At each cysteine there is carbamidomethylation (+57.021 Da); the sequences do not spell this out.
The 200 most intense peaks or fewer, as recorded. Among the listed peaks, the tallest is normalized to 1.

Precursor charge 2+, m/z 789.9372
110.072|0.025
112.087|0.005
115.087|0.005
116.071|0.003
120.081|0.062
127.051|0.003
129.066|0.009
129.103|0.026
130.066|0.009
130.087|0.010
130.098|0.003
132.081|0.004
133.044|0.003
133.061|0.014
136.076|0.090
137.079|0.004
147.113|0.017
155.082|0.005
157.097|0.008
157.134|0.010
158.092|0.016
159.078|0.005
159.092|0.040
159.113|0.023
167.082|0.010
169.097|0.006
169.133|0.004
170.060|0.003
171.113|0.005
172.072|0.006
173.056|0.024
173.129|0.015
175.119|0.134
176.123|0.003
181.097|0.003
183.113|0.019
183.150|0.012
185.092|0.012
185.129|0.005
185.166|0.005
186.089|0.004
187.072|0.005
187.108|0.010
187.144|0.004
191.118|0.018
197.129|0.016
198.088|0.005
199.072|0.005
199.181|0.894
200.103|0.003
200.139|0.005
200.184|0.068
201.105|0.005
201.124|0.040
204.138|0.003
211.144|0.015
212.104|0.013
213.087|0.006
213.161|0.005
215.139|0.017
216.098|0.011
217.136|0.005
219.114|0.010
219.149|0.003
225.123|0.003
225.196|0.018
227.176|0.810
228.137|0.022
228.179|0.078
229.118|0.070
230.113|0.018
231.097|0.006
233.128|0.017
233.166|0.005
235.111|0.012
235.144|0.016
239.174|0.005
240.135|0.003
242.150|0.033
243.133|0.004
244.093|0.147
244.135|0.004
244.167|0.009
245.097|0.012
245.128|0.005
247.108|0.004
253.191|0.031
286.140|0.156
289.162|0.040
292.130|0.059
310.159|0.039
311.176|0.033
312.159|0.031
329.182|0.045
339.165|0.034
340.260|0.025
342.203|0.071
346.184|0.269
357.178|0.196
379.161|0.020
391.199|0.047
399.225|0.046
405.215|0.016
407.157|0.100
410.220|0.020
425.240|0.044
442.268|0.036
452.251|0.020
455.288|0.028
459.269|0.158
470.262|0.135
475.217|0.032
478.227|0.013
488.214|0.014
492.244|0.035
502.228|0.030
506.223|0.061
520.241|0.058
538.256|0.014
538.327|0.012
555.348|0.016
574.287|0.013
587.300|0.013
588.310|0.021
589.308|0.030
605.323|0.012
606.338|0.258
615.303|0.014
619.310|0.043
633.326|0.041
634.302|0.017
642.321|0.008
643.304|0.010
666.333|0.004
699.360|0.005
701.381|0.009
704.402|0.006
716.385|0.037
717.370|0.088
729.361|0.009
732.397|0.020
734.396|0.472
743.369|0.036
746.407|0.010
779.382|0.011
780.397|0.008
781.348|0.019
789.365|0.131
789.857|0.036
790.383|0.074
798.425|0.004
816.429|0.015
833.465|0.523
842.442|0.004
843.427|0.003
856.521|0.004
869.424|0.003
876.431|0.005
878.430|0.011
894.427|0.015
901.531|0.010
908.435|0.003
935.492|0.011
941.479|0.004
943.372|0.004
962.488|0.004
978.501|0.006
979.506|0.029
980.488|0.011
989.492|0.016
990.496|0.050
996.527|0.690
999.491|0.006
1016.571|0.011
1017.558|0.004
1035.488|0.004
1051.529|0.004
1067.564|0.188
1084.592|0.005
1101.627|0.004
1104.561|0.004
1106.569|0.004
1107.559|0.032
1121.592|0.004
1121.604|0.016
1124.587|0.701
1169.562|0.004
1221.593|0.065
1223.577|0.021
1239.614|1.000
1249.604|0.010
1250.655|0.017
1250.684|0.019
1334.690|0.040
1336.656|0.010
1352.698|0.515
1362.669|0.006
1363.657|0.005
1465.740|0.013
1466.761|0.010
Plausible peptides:
  LLIDGAYVQFLGNR [very high, 99%]
Molecular formula: C73H115N19O20
Precursor mass error: +2.1 ppm
Cleavages seen: 12 of 13
Protein match: Uncharacterized protein (SMACR_05514, A0A8S8ZXK1)
Residues: 190-203
Protein's organism: Sordaria macrospora
Peak annotations:
1239.614 y11
199.181 a2
227.176 b2
1124.587 y10
996.527 y8
833.465 y7
1352.698 y12
734.396 y6
346.184 y3
606.338 y5
357.178 internal IDGA
1067.564 y9
459.269 y4
286.140 internal IDG
244.093 internal DGA
175.119 y1
407.157 internal DGAY
136.076 Y immonium
717.370 y6-NH3
228.179 b2 isotope
342.203 internal LID
229.118 internal ID
200.184 a2 isotope
1221.593 y11-H2O
120.081 F immonium
292.130 internal GAY
391.199 internal YVQ
399.225 internal LIDG
289.162 y2
1334.690 y12-H2O
201.124 internal ID-CO
1107.559 y10-NH3
589.308 y5-NH3
979.506 y8-NH3
455.288 b4
340.260 b3
173.056 internal DG
228.137 internal VQ
158.092 y1-NH3
245.097 internal DGA isotope
746.407 b7
129.066 internal GA
172.072 internal GN
200.139 internal VQ-CO
112.087 R-NH3 immonium
171.113 internal LG
137.079 Y immonium isotope
176.123 y1 isotope

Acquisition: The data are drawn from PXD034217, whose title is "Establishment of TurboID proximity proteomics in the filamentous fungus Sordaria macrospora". The analysed material came from Sordaria macrospora. Experimental condition: material: mycelium; medium: Sordaria Westergaard's medium with 50 nM biotin and 40 mg/L arginine; time: 4 days growth; treatment: biotin boost 10 µM, 30 min; extract: biotin affinity purification (Strep-Tactin). The protease here was trypsin. Run on Q Exactive HF. Peaks come from MaxQuant's processed lists, in which most multiply charged fragments are given as 1+.